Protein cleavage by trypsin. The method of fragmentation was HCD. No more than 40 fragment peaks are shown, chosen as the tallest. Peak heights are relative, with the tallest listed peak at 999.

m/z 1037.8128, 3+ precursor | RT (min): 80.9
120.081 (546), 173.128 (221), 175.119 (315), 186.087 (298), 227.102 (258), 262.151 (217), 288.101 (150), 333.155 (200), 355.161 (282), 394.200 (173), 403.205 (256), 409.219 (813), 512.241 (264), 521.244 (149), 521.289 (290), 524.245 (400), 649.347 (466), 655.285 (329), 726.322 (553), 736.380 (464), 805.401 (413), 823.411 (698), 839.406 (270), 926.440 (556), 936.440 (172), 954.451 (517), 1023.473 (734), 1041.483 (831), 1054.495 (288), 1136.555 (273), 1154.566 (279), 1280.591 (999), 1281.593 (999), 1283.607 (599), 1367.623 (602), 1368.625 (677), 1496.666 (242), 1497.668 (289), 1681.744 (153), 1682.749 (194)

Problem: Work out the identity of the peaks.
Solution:
| m/z | ion |
|---|---|
| 175.119 | y1 |
| 262.151 | y2 |
| 409.219 | y3 |
| 524.245 | y4 |
| 655.285 | y5 |
| 726.322 | y6 |
| 839.406 | y7 |
| 926.440 | y8 |
| 1054.495 | y9 |
| 1280.591 | y11 |
| 1367.623 | y12 |
| 1496.666 | y13 |
| 1681.744 | y15 |
| 521.289 | b2 |
| 649.347 | b3 |
| 736.380 | b4 |
| 823.411 | b5 |
| 954.451 | b6 |
| 1041.483 | b7 |
| 1154.566 | b8 |
| 1283.607 | b9 |
| 805.401 | b5-H2O |
| 936.440 | b6-H2O |
| 1023.473 | b7-H2O |
| 1136.555 | b8-H2O |
| 186.087 | int. GQ |
| 227.102 | int. PE |
| 333.155 | int. FGQ |
| 355.161 | int. PEQ |
| 120.081 | immonium F |
| 1281.593 | y11 M+1 |
| 1368.625 | y12 M+1 |
| 1497.668 | y13 M+1 |
| 1682.749 | y15 M+1 |

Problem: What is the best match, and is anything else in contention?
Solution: {"[TMTpro]-SEQSSMSIEFGQESPEQSLAMDFSR": 0.99}

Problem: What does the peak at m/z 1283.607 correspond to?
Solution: m/z 1283.607 is assigned as b9, that is, the first 9 residues (SEQSSMSIE), charge 1+.

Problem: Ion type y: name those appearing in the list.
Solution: y1, y2, y3, y4, y5, y6, y7, y8, y9, y11, y12, y13 and y15.

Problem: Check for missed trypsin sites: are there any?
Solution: It has none.